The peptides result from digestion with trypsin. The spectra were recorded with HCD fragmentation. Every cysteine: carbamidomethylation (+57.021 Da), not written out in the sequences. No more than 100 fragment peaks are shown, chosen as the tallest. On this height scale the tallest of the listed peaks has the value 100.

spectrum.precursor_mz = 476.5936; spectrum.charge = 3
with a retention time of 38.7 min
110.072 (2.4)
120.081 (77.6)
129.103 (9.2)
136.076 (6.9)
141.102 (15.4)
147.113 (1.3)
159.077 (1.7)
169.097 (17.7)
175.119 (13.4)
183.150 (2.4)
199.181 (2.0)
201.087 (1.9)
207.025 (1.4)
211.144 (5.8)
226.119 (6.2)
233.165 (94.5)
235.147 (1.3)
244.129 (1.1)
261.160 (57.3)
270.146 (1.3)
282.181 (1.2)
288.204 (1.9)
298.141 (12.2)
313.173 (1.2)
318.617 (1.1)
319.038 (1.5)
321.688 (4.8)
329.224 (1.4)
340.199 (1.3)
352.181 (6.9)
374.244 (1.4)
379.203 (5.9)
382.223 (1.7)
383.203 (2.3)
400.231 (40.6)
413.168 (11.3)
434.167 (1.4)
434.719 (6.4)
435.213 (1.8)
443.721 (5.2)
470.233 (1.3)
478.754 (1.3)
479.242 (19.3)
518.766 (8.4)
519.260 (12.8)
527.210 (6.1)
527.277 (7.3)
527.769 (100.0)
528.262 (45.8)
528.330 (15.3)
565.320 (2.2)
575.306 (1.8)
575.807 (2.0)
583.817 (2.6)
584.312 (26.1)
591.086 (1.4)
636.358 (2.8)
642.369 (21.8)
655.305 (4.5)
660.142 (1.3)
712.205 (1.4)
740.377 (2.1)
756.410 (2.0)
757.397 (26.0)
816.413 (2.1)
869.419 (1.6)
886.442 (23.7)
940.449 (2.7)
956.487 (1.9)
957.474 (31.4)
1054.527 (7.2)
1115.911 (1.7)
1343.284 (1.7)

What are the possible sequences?
1. FLLPAEN[Deamidated]NKPQR [99%]

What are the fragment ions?
120.081 Imm-F; 141.102 int. PA-CO; 169.097 int. PA; 175.119 y1; 183.150 int. LP-CO; 201.087 int. AE; 211.144 int. LP; 226.119 int. PQ; 233.165 a2; 261.160 b2; 282.181 int. LPA; 298.141 int. PAE; 313.173 y5-NH3 2+; 321.688 y5 2+; 340.199 int. NKP; 352.181 y9 3+; 374.244 b3; 379.203 y6 2+; 382.223 y3-H2O; 383.203 y3-NH3; 400.231 y3; 413.168 int. PAEN[Deamidated]; 434.719 y7-H2O 2+; 435.213 y7-NH3 2+; 443.721 y7 2+; 470.233 y8-H2O 2+; 479.242 y8 2+; 518.766 y9-H2O 2+; 519.260 y9-NH3 2+; 527.210 int. PAEN[Deamidated]N; 527.769 y9 2+; 528.330 y4; 575.306 y10-H2O 2+; 575.807 y10-H2O 2+ M+1; 584.312 y10 2+; 642.369 y5; 655.305 int. PAEN[Deamidated]NK; 740.377 y6-NH3; 757.397 y6; 869.419 y7-NH3; 886.442 y7; 940.449 y8-NH3; 957.474 y8; 1054.527 y9